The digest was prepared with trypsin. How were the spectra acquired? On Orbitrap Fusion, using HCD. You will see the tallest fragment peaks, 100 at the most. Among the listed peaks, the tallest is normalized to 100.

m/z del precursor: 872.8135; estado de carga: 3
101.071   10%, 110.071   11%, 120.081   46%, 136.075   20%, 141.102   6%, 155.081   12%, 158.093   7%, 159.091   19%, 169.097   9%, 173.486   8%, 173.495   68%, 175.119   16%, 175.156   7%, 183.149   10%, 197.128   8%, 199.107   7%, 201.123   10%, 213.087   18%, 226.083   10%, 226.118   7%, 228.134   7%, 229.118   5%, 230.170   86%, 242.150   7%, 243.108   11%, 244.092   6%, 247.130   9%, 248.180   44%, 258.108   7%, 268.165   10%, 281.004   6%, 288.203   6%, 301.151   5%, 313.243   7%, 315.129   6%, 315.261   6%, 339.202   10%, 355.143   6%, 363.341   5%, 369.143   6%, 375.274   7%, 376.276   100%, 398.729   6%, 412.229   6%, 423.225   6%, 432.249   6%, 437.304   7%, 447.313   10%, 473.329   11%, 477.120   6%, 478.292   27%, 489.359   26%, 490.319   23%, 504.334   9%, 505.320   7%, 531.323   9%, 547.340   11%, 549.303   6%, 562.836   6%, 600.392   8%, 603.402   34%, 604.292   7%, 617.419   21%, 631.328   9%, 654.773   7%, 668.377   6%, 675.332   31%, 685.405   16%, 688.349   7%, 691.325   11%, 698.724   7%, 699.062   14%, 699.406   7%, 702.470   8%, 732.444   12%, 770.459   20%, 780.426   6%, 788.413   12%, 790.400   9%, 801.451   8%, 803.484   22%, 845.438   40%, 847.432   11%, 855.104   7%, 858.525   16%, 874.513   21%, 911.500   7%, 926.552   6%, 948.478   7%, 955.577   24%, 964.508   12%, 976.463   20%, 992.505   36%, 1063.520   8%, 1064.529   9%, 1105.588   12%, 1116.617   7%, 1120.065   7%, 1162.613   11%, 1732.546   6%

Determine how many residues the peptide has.
It contains 20 residues.

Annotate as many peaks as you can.
| m/z | ion |
|---|---|
| 101.07 | immonium Q |
| 120.08 | immonium F |
| 230.17 | tag ion |
| 258.11 | int AAD |
| 268.17 | int LGP |
| 315.13 | int AEN |
| 339.20 | int PLQ |
| 376.28 | y1 |
| 432.25 | b2 |
| 489.36 | y2 |
| 600.39 | y3-17 |
| 617.42 | y3 |
| 675.33 | b4 |
| 732.44 | y4 |
| 788.41 | b5 |
| 803.48 | y5 |
| 845.44 | b6 |
| 874.51 | y6 |
| 964.51 | a7 |
| 992.51 | b7 |
| 1105.59 | b8 |
| 1116.62 | y8 |
| 1162.61 | b9 |

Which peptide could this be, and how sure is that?
(+229.16)-MAENLGFLGPLQNQAADQIK(+229.16), 99%

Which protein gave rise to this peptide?
Succinate--CoA ligase [GDP-forming] subunit beta, mitochondrial (SUCLG2, P53590), residues 208 to 227 (shared; other genes: 1).

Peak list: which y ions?
y1, y2, y3, y4, y5, y6 and y8.

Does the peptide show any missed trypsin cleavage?
Count: 0.